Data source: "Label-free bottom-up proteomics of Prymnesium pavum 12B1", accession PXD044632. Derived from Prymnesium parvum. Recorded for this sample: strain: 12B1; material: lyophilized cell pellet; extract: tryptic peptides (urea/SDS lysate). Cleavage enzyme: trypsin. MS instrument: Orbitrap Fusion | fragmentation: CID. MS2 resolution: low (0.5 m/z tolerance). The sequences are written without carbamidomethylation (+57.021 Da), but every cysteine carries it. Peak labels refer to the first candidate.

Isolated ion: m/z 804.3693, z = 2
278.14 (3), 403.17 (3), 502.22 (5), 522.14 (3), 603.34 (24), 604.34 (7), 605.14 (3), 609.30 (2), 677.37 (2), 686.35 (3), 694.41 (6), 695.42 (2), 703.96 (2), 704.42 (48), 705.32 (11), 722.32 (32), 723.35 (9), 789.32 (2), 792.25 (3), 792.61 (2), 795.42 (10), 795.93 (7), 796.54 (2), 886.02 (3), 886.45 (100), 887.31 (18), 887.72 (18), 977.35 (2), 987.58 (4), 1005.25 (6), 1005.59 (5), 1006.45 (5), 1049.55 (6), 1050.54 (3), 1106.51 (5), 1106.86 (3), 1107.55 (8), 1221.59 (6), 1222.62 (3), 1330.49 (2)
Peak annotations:
* 278.14 = y2 +MK
* 603.34 = y5 +PVE
* 789.32 = y7 +GE
* 886.45 = y8 +P
* 1049.55 = y9 +Y
* 1106.51 = y10 +G
* 1221.59 = y11 +D
* 502.22 = b4
* 722.32 = b6 +GY
* 1005.59 = b9 +PGE
* 1330.49 = b12 +PVE
* 987.58 = b9-H2O
* 694.41 = a6
* 977.35 = a9
* 704.42 = y12++ or b6-H2O
* 795.42 = precursor-H2O++
* 604.34 = y5 iso1
* 723.35 = b6 iso1
* 887.31 = y8 iso1
* 1050.54 = y9 iso1
* 1222.62 = y11 iso1
What it could be:
1. VTWDGYPGEPVEMK, probability 0.99
Theoretical neutral mass: 1606.7337 Da; Share of listed intensity explained: 77%; Bonds covered: 7 of 13; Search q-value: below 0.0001; Measured neutral mass: 1606.724 Da